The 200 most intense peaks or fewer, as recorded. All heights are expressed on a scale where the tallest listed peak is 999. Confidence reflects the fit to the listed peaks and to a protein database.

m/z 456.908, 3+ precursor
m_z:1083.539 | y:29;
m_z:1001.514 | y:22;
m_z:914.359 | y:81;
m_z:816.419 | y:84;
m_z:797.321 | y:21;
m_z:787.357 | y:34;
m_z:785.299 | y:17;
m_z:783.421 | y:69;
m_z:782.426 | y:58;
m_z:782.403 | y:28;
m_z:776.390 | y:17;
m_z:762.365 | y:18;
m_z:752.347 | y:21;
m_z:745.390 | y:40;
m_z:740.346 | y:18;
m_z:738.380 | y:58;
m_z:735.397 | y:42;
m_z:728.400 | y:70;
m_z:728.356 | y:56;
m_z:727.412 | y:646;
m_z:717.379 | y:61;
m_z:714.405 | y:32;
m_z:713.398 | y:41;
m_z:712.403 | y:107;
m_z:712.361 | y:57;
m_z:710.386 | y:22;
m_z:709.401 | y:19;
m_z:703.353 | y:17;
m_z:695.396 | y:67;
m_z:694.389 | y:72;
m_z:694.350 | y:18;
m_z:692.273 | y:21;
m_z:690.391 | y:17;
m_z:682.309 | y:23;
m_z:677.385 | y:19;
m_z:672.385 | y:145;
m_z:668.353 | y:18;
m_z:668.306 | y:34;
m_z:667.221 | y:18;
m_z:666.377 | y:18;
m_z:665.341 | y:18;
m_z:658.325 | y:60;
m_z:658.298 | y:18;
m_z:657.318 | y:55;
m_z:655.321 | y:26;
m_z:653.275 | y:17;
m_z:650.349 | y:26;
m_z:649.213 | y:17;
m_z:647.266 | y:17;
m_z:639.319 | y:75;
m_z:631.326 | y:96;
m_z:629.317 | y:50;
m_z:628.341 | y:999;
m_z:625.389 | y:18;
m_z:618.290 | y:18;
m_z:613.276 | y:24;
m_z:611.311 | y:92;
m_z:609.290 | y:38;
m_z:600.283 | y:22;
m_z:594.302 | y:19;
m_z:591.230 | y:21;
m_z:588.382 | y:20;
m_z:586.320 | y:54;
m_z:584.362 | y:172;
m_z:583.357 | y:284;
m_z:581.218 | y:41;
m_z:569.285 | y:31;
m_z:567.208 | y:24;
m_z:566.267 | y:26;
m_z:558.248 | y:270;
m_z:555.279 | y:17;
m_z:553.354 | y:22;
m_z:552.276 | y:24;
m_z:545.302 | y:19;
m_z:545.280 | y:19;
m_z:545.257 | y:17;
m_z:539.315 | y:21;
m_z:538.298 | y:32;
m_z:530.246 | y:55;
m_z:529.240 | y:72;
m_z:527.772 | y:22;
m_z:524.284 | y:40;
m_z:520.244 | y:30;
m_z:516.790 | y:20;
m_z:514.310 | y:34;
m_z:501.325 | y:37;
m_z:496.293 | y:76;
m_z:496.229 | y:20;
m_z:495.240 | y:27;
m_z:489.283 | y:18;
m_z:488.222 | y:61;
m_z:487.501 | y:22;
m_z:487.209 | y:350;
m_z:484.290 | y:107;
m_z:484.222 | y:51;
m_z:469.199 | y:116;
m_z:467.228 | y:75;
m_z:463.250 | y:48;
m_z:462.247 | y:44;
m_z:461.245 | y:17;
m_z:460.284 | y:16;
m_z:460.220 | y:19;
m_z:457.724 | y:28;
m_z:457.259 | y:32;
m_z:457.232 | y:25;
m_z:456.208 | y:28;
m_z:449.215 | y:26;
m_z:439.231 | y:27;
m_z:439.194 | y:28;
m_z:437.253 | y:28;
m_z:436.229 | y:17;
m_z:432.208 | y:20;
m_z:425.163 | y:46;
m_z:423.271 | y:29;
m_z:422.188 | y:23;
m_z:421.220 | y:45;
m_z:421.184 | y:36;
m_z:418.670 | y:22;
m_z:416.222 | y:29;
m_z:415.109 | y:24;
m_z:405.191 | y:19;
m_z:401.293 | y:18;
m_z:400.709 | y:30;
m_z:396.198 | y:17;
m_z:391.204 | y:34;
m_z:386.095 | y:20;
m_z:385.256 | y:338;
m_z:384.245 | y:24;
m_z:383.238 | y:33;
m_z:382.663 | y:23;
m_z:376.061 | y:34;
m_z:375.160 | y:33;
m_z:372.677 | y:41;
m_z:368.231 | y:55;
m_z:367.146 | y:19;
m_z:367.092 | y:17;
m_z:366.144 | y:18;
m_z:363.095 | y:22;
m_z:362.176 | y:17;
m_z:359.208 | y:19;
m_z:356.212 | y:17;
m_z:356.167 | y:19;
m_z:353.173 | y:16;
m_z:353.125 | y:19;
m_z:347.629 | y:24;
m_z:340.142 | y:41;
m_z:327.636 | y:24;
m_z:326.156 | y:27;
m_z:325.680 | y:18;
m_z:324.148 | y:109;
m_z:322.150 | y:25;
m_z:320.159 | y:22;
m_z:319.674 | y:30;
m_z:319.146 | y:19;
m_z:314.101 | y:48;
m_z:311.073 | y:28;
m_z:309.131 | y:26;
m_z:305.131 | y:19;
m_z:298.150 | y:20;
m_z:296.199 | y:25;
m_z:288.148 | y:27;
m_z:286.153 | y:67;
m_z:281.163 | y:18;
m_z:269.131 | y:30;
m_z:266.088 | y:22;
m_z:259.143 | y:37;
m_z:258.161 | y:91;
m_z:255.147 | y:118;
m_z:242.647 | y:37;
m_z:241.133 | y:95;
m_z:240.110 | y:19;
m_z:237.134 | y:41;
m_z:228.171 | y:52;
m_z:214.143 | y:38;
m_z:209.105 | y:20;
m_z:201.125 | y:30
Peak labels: y2-H2O (228.171) | y4++ (242.647) | b5-H2O++ (320.159) | b2 (324.148) | y3 (383.238) | int VTHV (437.253) | int EVTH (467.228) | b3-H2O (469.199) | y4 (484.290) | b3 (487.209) | b4 (558.248) | y5 (583.357) | y5 13C (584.362) | a5 (629.317) | b5 (657.318) | y6-H2O (694.389) | y6 (712.403)
Top candidate: HWYAVEVTHVK
Estimated confidence: 99%
Other possibilities: none close
Formula: C65H93N17O16; Theoretical neutral mass: 1367.6986 Da; Bonds covered: 7 of 10; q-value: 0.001; From protein: Tudor domain-containing protein (XAT740_LOCUS29737, A0A815F1X8); Protein positions: 802-812; Neutral mass: 1367.702 Da

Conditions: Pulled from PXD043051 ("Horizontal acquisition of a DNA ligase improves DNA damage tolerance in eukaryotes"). Material from Adineta vaga was analysed. Recorded for this sample: material: whole animal soluble protein extract. Protein cleavage by trypsin. The peptides were measured on timsTOF Pro.